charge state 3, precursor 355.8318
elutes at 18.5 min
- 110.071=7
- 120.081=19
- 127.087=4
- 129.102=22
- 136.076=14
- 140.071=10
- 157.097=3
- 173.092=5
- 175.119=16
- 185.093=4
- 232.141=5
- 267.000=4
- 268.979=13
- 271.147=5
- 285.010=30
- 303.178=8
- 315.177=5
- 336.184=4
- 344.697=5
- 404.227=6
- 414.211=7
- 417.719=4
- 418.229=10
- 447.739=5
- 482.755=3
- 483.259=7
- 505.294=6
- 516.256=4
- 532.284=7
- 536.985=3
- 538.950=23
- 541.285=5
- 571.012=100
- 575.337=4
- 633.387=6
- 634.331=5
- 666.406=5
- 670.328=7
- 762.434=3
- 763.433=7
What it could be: {"YTMEHGATR": 0.90}
Molecular formula: C44H68N14O15S
Precursor error: +2.5 ppm
Bond coverage: 4 of 8
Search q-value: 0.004
Observed mass: 1064.474 Da
Residues whose order the peaks leave open: Y1-M3, G6-T8
Fragment assignments: 110.071 is H immonium, 136.076 is Y immonium, 175.119 is y1, 271.147 is y5++, 404.227 is y4, 541.285 is y5, 670.328 is y6

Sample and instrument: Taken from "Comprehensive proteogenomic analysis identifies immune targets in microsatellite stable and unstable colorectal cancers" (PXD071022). Taxon: Homo sapiens. Conditions of this sample: material: primary tumor tissue (colon); clinical group: colorectal adenocarcinoma; extract: HLA class I peptides (W6/32 immunoprecipitation). Data were acquired on peptides that had not been treated with a protease. Acquisition was done on Orbitrap Ascend.